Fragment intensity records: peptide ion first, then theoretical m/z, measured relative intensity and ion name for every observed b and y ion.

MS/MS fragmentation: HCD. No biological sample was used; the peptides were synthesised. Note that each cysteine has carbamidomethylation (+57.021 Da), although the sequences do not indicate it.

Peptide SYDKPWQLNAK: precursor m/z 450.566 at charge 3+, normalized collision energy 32
147.113	161	y1
218.150	170	y2
251.103	134	b2
287.171	10	y5^2+
332.193	202	y3
366.130	15	b3
380.211	14	y6^2+
389.182	27	b6^2+
428.737	612	y7^2+
445.277	330	y4
453.211	5	b7^2+
492.785	213	y8^2+
494.225	11	b4
550.298	187	y9^2+
573.336	240	y5
631.830	69	y10^2+
759.415	245	y6
777.357	12	b6
856.468	999	y7
905.415	10	b7
984.562	10	y8
1099.589	10	y9

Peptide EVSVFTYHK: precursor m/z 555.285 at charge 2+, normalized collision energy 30
147.113	83	y1
229.118	224	b2
284.172	317	y2
316.150	75	b3
348.179	79	y5^2+
397.713	56	y6^2+
415.219	8	b4
441.229	181	y7^2+
447.235	159	y3
490.764	36	y8^2+
548.283	326	y4
695.351	999	y5
794.420	190	y6
881.452	964	y7
963.457	7	b8
980.520	18	y8

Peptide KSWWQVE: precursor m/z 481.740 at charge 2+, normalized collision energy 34
148.060	999	y1
216.134	54	b2
247.129	393	y2
294.650	121	b4^2+
358.679	38	b5^2+
375.187	18	y3
402.214	109	b3
588.293	140	b4
716.352	148	b5
815.420	40	b6

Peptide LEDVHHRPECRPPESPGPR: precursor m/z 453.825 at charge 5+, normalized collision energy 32
175.119	74	y1
213.627	79	y4^2+
243.134	35	b2
272.172	79	y2
329.193	109	y3
358.161	25	b3
418.717	54	y8^2+
426.246	189	y4
460.223	36	y12^3+
512.256	165	y13^3+
513.278	93	y5
557.943	999	y14^3+
576.783	83	y10^2+
584.946	21	b14^3+
603.629	369	y15^3+
613.957	44	b15^3+
636.652	126	y16^3+
641.304	38	y11^2+
674.994	116	y17^3+
689.830	217	y12^2+
836.410	48	y14^2+
836.426	48	y8

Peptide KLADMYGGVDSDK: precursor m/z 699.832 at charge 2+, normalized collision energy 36
147.113	401	y1
242.186	193	b2
262.140	317	y2
313.223	161	b3
349.172	816	y3
428.250	223	b4
464.199	660	y4
559.291	160	b5
563.267	136	y5
620.289	400	y6
677.310	999	y7
722.354	111	b6
836.397	156	b8
840.373	599	y8
935.466	50	b9
971.414	489	y9
1050.492	133	b10
1086.441	333	y10
1157.478	787	y11
1252.551	36	b12
1270.562	289	y12

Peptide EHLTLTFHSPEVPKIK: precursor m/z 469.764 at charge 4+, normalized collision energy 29
147.113	239	y1
243.176	379	y4^2+
260.197	150	y2
267.109	239	b2
292.710	67	y5^2+
345.538	68	y9^3+
380.193	140	b3
388.292	84	y3
394.561	27	y10^3+
405.758	71	y7^2+
428.243	35	y11^3+
449.274	87	y8^2+
465.938	20	y12^3+
481.241	117	b4
485.345	999	y4
490.253	36	b8^2+
517.803	166	y9^2+
533.769	69	b9^2+
577.314	72	b15^3+
582.296	98	b10^2+
584.413	47	y5
591.338	97	y10^2+
594.325	77	b5
641.861	113	y11^2+
646.817	428	b11^2+
695.372	30	b6
696.351	54	b12^2+
698.403	175	y12^2+
748.927	65	y13^2+
810.508	121	y7
897.540	87	y8

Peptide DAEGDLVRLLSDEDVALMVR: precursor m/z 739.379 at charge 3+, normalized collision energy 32
175.119	171	y1
187.071	495	b2
274.187	72	y2
316.114	149	b3
373.135	23	b4
405.228	198	y3
428.712	164	b8^2+
488.162	71	b5
518.312	285	y4
589.349	697	y5
601.246	32	b6
688.417	314	y6
758.911	211	y13^2+
803.444	264	y7
808.445	259	y14^2+
856.416	157	b8
864.987	352	y15^2+
922.501	213	y16^2+
932.487	168	y8
951.012	999	y17^2+
969.500	229	b9
1015.533	593	y18^2+
1047.514	126	y9
1051.052	34	y19^2+
1082.584	174	b10
1134.546	367	y10
1528.713	25	b14

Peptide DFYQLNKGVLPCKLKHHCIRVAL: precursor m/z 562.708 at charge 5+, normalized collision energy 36
132.102	114	y1
203.139	16	y2
263.103	363	b2
286.200	5	y5^2+
366.215	22	y6^2+
416.245	9	y10^3+
426.166	27	b3
434.745	637	y7^2+
458.309	75	y4
458.943	17	y11^3+
503.274	265	y8^2+
544.638	917	y13^3+
554.225	8	b4
567.322	100	y9^2+
571.393	103	y5
582.332	153	y14^3+
615.355	19	y15^3+
623.864	133	y10^2+
634.362	122	y16^3+
677.061	150	y17^3+
687.911	182	y11^2+
715.075	111	y18^3+
731.423	216	y6
752.770	188	y19^3+
767.927	205	y12^2+
795.456	65	y20^3+
816.453	999	y13^2+
868.482	160	y7
872.995	138	y14^2+
922.529	35	y15^2+
951.040	193	y16^2+
1005.541	117	y8
1015.087	37	y17^2+
1072.109	9	y18^2+
1133.636	14	y9

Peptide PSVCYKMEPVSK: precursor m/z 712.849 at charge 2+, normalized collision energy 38
147.113	273	y1
185.092	639	b2
234.145	999	y2
284.160	345	b3
333.213	97	y3
430.266	828	y4
444.191	219	b4
498.220	49	b8^2+
546.746	75	b9^2+
559.309	114	y5
571.273	140	y9^2+
607.254	138	b5
620.807	39	y10^2+
664.323	74	y11^2+
690.349	242	y6
735.349	110	b6
818.444	246	y7
866.390	66	b7
981.507	239	y8
995.432	220	b8
1141.538	208	y9
1191.554	30	b10
1240.606	52	y10
1327.638	66	y11